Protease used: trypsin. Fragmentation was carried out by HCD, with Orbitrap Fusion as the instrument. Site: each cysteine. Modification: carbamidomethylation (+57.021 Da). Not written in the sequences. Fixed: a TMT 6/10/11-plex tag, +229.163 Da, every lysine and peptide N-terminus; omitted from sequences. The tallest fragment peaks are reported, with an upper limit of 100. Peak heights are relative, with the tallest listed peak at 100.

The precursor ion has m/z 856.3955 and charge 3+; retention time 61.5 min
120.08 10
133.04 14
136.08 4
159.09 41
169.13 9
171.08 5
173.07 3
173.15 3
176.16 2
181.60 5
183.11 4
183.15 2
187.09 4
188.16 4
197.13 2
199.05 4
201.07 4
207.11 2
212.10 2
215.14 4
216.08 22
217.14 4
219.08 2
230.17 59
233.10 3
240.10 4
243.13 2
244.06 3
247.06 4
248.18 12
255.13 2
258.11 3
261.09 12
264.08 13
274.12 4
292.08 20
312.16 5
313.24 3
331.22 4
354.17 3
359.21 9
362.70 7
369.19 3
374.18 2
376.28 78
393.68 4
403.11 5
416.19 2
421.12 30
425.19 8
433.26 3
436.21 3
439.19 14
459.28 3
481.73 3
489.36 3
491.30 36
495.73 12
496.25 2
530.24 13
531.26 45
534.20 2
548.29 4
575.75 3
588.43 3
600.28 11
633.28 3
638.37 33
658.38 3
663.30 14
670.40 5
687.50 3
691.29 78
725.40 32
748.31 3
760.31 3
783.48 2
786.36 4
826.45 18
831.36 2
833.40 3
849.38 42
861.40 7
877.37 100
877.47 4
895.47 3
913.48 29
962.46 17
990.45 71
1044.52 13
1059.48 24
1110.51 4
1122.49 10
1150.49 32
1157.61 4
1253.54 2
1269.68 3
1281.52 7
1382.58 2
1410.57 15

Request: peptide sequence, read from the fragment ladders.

Charge 3+ and m/z 856.3955 put the neutral mass of the precursor at 2566.165 Da.

Reading the y ions from the C-terminus, with water plus a proton (19.018) as the start:
y1 376.28: +357.26 = K(+229.16)
y2 491.30: +115.02 = D
y3 638.37: +147.07 = F
y4 725.40: +87.03 = S
y5 826.45: +101.05 = T
y6 913.48: +87.03 = S
y7 1044.52: +131.04 = M
y8 1157.61: +113.09 = L/I
Step from the final y ion to the whole peptide (MH+): 1409.56 = a stretch that the mass alone does not identify

b series, N-terminal end first, starting from the mass of a proton (1.007):
b1 359.21: +358.20 = E with the terminal +229.16
b3 531.26: +172.05 = a mass that would fit D + G
b4 691.29: +160.03 = C(+57.02)
b5 877.37: +186.08 = W
b6 990.45: +113.08 = L/I
b7 1150.49: +160.04 = C(+57.02)
b8 1281.52: +131.03 = M
b9 1410.57: +129.05 = E

Partial sequence: E[172.05 Da]CWLCMELMSTSFDK. Read L as L or I.

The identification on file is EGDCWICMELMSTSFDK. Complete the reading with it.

GD weighs 172.048, for the gap of 172.05.
The peptide's calculated mass is 2566.162 Da.

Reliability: 99%
Ions assigned:
376.28 → y1
491.30 → y2
638.37 → y3
725.40 → y4
826.45 → y5
913.48 → y6
1044.52 → y7
1157.61 → y8
359.21 → b1
531.26 → b3
691.29 → b4
877.37 → b5
990.45 → b6
1150.49 → b7
1281.52 → b8
1410.57 → b9
895.47 → y6-H2O
331.22 → a1
663.30 → a4
849.38 → a5
962.46 → a6
1122.49 → a7
1253.54 → a8
1382.58 → a9
201.07 → int(MS-H2O)
215.14 → int(EL-CO)
219.08 → int(MS)
233.10 → int(ME-CO)
243.13 → int(EL)
261.09 → int(ME)
264.08 → int(CM-CO)
274.12 → int(IC)
292.08 → int(CM)
374.18 → int(MEL)
403.11 → int(CME-H2O)
421.12 → int(CME)
534.20 → int(ICME)
120.08 → Imm-F
133.04 → Imm-C(cam)
159.09 → Imm-W
230.17 → tag ion